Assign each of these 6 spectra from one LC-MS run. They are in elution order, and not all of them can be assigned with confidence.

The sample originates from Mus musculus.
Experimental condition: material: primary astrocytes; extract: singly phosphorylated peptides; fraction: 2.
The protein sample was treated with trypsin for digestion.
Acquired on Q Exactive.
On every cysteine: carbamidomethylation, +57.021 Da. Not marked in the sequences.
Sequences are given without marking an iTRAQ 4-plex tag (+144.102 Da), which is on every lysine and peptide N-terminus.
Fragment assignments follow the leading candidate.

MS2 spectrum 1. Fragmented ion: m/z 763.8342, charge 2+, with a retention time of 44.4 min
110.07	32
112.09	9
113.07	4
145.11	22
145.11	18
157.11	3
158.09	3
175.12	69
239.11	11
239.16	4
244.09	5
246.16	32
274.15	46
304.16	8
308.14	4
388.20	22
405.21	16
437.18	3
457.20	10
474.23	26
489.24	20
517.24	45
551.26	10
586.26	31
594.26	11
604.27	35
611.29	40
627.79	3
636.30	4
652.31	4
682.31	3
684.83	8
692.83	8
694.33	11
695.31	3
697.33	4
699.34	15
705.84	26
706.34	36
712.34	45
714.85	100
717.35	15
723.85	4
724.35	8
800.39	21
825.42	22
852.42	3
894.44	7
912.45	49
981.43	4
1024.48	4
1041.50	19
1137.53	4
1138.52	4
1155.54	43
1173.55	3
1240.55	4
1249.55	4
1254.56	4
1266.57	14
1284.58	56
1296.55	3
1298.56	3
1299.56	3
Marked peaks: 175.12 y1 | 304.16 y2 | 405.21 y3 | 274.15 b1 | 388.20 b2 | 517.24 b3 | 604.27 b4 | 717.35 b5 | 157.11 y1-H2O | 158.09 y1-NH3 | 474.23 y4-H3PO4 | 611.29 y5-H3PO4 | 712.34 y6-H3PO4 | 825.42 y7-H3PO4 | 912.45 y8-H3PO4 | 1041.50 y9-H3PO4 | 1155.54 y10-H3PO4 | 586.26 b4-H2O | 699.34 b5-H2O | 800.39 b6-H2O | 1024.48 b8-H3PO4 | 1254.56 b10-H3PO4 | 627.79 b10-H3PO4++ | 246.16 a1 | 489.24 a3 | 714.85 precursor-H3PO4++ | 239.11 internal-TH | 244.09 internal-NE | 110.07 immonium H | 112.09 immonium R-NH3 | 145.11 whole tag
Interpretation: ENESLTHS[Phospho]TER
Est. probability: 98%

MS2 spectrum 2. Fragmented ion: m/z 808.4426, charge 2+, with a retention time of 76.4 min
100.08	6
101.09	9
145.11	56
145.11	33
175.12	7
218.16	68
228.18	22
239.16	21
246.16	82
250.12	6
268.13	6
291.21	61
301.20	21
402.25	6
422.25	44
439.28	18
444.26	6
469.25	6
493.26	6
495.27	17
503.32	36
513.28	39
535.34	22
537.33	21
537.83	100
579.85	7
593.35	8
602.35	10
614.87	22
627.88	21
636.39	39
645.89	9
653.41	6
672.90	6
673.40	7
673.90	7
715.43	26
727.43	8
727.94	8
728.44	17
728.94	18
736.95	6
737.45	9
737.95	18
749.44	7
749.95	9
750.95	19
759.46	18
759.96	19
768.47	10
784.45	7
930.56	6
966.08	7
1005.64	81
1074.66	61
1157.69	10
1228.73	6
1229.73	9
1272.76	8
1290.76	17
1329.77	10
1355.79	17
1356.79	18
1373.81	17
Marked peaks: 291.21 y1 | 422.25 y2 | 535.34 y3 | 636.39 y4 | 1005.64 y6 | 503.32 y6++ | 246.16 b1 | 444.26 b3 | 1074.66 y7-H3PO4 | 537.83 y7-H3PO4++ | 1272.76 y9-H3PO4 | 513.28 b4-H3PO4 | 218.16 a1 | 759.46 precursor-H3PO4++ | 715.43 internal-PKTLM | 145.11 whole tag | 759.96 precursor-H3PO4++ 13C
Interpretation: TPTS[Phospho]PKTLMK
Est. probability: 99%

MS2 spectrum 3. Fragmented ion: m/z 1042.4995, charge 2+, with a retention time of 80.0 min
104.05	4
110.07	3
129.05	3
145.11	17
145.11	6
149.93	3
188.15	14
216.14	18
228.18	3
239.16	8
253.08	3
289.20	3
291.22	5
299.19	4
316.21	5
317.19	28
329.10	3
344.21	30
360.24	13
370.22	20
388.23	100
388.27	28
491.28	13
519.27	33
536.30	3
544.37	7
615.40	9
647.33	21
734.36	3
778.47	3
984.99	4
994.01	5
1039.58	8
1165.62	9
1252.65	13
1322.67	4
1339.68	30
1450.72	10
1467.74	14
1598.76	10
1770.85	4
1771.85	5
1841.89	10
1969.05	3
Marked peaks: 291.22 y1 | 388.27 y2 | 544.37 y3 | 615.40 y4 | 778.47 y5 | 1039.58 y7 | 216.14 b1 | 317.19 b2 | 388.23 b3 | 519.27 b4 | 647.33 b5 | 734.36 b6 | 1165.62 y9-H3PO4 | 1252.65 y10-H3PO4 | 1339.68 y11-H3PO4 | 1467.74 y12-H3PO4 | 1770.85 y15-H3PO4 | 299.19 b2-H2O | 370.22 b3-H2O | 1598.76 b14-H3PO4 | 188.15 a1 | 289.20 a2 | 360.24 a3 | 491.28 a4 | 104.05 immonium M | 145.11 whole tag | 1771.85 y15-H3PO4 13C
Interpretation: ATAMQSSGS[Phospho]FNYARPK
Est. probability: 80%
Also possible: ATAMQSS[Phospho]GSFNYARPK, 20%
The site of the modification is ambiguous.

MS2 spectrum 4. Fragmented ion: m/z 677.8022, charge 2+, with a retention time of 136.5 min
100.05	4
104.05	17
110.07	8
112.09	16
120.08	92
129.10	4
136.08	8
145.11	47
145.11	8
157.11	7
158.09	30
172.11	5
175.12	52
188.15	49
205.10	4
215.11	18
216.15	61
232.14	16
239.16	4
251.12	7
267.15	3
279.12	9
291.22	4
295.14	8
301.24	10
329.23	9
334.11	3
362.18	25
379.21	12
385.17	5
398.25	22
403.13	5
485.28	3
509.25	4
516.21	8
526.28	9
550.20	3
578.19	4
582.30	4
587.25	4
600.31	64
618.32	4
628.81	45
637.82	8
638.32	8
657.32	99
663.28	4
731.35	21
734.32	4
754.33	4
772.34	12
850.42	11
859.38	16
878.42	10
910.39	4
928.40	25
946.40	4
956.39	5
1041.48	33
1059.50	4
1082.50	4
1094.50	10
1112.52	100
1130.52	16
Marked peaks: 175.12 y1 | 232.14 y2 | 379.21 y3 | 526.28 y4 | 657.32 y5 | 772.34 y6 | 859.38 y7 | 216.15 b1 | 329.23 b2 | 157.11 y1-H2O | 158.09 y1-NH3 | 215.11 y2-NH3 | 362.18 y3-NH3 | 509.25 y4-NH3 | 754.33 y6-H2O | 928.40 y8-H3PO4 | 1041.48 y9-H3PO4 | 398.25 b3-H3PO4 | 485.28 b4-H3PO4 | 600.31 b5-H3PO4 | 731.35 b6-H3PO4 | 878.42 b7-H3PO4 | 1082.50 b9-H3PO4 | 188.15 a1 | 301.24 a2 | 628.81 precursor-H3PO4++ | 205.10 internal-FG | 251.12 internal-MF-CO | 267.15 internal-FF-CO | 279.12 internal-MF | 295.14 internal-FF | 334.11 internal-SDM | 104.05 immonium M | 112.09 immonium R-NH3 | 120.08 immonium F | 145.11 whole tag
Interpretation: AIS[Phospho]SDMFFGR
Est. probability: 99%

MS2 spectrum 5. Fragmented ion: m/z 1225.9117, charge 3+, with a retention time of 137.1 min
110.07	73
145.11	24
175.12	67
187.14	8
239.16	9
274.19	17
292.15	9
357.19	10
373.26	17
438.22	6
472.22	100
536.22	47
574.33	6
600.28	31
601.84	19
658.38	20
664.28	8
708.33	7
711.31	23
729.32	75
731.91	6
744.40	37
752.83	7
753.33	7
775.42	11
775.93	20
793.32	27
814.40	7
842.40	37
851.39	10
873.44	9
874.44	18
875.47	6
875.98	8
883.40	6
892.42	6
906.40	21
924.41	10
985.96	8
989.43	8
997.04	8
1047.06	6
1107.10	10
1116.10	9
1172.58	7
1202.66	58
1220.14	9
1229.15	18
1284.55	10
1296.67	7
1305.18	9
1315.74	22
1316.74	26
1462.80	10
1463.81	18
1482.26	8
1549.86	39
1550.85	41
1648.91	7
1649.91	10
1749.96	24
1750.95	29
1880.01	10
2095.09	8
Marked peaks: 175.12 y1 | 274.19 y2 | 373.26 y3 | 744.40 y6 | 873.44 y7 | 1202.66 y9 | 601.84 y9++ | 1315.74 y10 | 658.38 y10++ | 1462.80 y11 | 731.91 y11++ | 1549.86 y12 | 775.42 y12++ | 1648.91 y13 | 1749.96 y14 | 875.47 y14++ | 1047.06 y17++ | 292.15 b1 | 536.22 b3 | 664.28 b4 | 793.32 b5 | 906.40 b6 | 1107.10 y18-NH3++ | 1220.14 y20-NH3++ | 357.19 b2-CH4SO | 472.22 b3-CH4SO | 600.28 b4-CH4SO | 729.32 b5-CH4SO | 989.43 b7-CH4SO | 110.07 immonium H | 145.11 whole tag | 875.98 y14++ 13C | 1316.74 y10 13C | 1550.85 y12 13C | 1649.91 y13 13C | 1750.95 y14 13C
Interpretation: M[Oxidation]EDQELM[Oxidation]S[Phospho]PEHTLETVSFLGKENQEVVR
Est. probability: 90%
Also possible: M[Oxidation]EDQELM[Oxidation]SPEHT[Phospho]LETVSFLGKENQEVVR, 10%
The site of the modification is ambiguous.

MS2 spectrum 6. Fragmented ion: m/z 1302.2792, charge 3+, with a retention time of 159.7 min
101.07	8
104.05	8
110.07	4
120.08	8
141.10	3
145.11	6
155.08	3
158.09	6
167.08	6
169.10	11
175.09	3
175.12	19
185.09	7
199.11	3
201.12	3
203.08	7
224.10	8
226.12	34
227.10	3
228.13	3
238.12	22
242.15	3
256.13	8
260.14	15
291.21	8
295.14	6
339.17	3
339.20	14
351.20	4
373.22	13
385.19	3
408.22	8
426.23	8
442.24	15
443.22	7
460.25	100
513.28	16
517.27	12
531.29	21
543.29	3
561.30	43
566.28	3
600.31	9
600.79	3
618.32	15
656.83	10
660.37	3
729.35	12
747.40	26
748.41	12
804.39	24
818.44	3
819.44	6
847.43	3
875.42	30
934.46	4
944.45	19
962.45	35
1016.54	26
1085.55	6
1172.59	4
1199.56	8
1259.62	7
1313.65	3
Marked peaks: 175.12 y1 | 561.30 y5 | 660.37 y6 | 747.40 y7 | 818.44 y8 | 1016.54 y10 | 260.14 b1 | 373.22 b2 | 460.25 b3 | 531.29 b4 | 618.32 b5 | 804.39 b7 | 875.42 b8 | 962.45 b9 | 158.09 y1-NH3 | 443.22 y4-NH3 | 543.29 y5-H2O | 1085.55 y11-H3PO4 | 1172.59 y12-H3PO4 | 1259.62 y13-H3PO4 | 442.24 b3-H2O | 513.28 b4-H2O | 600.31 b5-H2O | 729.35 b6-H2O | 944.45 b9-H2O | 1199.56 b12-H2O | 847.43 a8 | 934.46 a9 | 141.10 internal-PA-CO | 167.08 internal-SP-H2O | 169.10 internal-PA | 175.09 internal-MA-CO | 185.09 internal-SP | 199.11 internal-PT | 201.12 internal-IS | 203.08 internal-MA | 226.12 internal-PQ | 238.12 internal-ASP-H2O | 242.15 internal-QL | 256.13 internal-ASP | 339.20 internal-PQL | 426.23 internal-SPQL | 101.07 immonium Q | 104.05 immonium M
Interpretation: DISASEGASPASLMAMGTTSPQLSLSSS[Phospho]PTASVTPSTR
Est. probability: 80%
Also possible: DISASEGASPASLMAMGTTSPQLSLSS[Phospho]SPTASVTPSTR, 5%
The site of the modification is ambiguous.